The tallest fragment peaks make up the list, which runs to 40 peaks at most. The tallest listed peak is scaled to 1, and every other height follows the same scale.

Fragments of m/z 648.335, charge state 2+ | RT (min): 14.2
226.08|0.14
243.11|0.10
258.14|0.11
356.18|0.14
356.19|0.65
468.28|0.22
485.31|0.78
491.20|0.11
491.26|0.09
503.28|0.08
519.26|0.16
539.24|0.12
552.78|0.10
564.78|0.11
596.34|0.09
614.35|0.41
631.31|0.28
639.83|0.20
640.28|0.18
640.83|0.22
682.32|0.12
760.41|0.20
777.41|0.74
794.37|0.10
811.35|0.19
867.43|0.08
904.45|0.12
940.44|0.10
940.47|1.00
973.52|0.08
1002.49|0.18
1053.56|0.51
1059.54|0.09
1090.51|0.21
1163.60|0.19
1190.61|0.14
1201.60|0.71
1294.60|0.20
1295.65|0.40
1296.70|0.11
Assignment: NQLYYEPLQK (confidence 99%)
Mods: none
Explained intensity: 57%
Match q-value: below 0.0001
From protein: Transcriptional regulatory protein RCO1 (RCO1, Q04779)
Organism: Saccharomyces cerevisiae
Measured neutral mass: 1294.655 Da
Order not fixed by the main ion series: N1-Q2, P7-K10
Assigned peaks: y_4 at 485.31, y_5 at 614.35, y_6 at 777.41, y_7 at 940.47, y_8 at 1053.56, b_2 at 243.11, b_3 at 356.19, b_4 at 519.26, b_5 at 682.32, b_6 at 811.35, y_4-NH3 at 468.28, y_5-H2O at 596.34, y_9-H2O at 1163.60, b_2-NH3 at 226.08, a_4 at 491.26, p-NH3^2 at 639.83

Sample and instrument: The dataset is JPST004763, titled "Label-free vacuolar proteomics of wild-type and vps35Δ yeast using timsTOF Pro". Sample species: Saccharomyces cerevisiae. The sample: strain: BY4741; material: isolated vacuoles; genotype: vps35 deletion; time: stationary phase. Enzymatic digestion was performed using trypsin. Spectra from timsTOF Pro.